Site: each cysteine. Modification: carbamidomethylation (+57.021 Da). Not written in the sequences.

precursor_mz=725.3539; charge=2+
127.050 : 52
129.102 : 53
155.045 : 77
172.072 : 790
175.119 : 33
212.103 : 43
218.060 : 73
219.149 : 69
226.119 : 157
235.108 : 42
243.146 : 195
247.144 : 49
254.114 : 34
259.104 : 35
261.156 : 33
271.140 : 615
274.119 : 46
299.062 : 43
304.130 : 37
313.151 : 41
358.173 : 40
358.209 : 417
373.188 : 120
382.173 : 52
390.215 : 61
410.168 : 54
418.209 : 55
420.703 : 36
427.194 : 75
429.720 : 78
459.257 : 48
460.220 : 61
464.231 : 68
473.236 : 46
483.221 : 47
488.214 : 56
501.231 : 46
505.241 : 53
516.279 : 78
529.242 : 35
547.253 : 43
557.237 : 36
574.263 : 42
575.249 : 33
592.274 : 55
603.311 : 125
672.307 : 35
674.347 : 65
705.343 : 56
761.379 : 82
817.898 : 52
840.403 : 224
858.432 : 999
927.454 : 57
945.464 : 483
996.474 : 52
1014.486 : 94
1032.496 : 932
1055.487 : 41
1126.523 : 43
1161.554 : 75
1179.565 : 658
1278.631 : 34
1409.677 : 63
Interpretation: GNVFSSPSASGTPNK
Conf.: high, 99%
Close rivals: none
Mods: none; Monoisotopic mass: 1448.6896 Da; Precursor error: +2.5 ppm; Matched intensity: 81%; Backbone bonds with an ion: 12 of 14
Assigned peaks:
mz,ion
261.156,y2
358.209,y3
459.257,y4
516.279,y5
603.311,y6
674.347,y7
761.379,y8
858.432,y9
429.720,y9++
945.464,y10
473.236,y10++
1032.496,y11
1179.565,y12
1278.631,y13
172.072,b2
271.140,b3
418.209,b4
505.241,b5
592.274,b6
129.102,y1-H2O
927.454,y10-H2O
464.231,y10-H2O++
1014.486,y11-H2O
1161.554,y12-H2O
155.045,b2-NH3
254.114,b3-NH3
488.214,b5-NH3
574.263,b6-H2O
575.249,b6-NH3
243.146,a3
390.215,a4
212.103,int(PN)
219.149,int(VF-CO)
235.108,int(FS)
247.144,int(VF)
313.151,int(TPN)
501.231,int(PSASGT)

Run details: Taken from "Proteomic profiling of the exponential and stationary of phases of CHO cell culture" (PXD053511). The material is from Cricetulus griseus. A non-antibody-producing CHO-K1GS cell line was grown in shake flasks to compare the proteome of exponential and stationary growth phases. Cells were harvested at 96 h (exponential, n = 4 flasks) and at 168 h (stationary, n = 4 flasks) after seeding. Protease for the digest: trypsin. Fragmentation: HCD; instrument: Orbitrap Eclipse.